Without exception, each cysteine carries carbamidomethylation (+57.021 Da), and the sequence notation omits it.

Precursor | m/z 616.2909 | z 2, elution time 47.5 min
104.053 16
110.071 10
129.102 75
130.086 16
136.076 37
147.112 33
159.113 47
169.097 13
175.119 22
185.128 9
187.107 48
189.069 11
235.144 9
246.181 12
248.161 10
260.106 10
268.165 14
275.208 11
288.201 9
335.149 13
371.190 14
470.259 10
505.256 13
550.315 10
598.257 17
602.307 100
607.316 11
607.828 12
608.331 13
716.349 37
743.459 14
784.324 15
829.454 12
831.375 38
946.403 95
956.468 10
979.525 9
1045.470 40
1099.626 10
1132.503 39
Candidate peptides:
- VSVDDNPGLCR [near certain, 99%]
Mods: only the fixed ones; Molecular formula: C49H82N16O19S; Monoisotopic mass: 1230.5663 Da; Precursor mass error: +0.8 ppm; Matched intensity: 55%; Bond coverage: 9 of 10; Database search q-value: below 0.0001; Measured neutral mass: 1230.567 Da; Order not shown by the fragments: G8-L9
Annotation:
m/z 175.119: y1
m/z 335.149: y2
m/z 505.256: y4
m/z 602.307: y5
m/z 716.349: y6
m/z 831.375: y7
m/z 946.403: y8
m/z 1045.470: y9
m/z 1132.503: y10
m/z 187.107: b2
m/z 169.097: b2-H2O
m/z 268.165: b3-H2O
m/z 159.113: a2
Probably mixed in: MGAEVFHALKK [z=2] - y1 147.112, b2 189.069, b3 260.106, y2 275.208, y6 743.459, b9 956.468, y10 1099.626

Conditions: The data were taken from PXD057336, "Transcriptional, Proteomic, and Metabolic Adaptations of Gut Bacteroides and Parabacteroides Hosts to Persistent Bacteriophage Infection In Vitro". The protein sample was treated with trypsin for digestion. Setup: Orbitrap Exploris 480, HCD.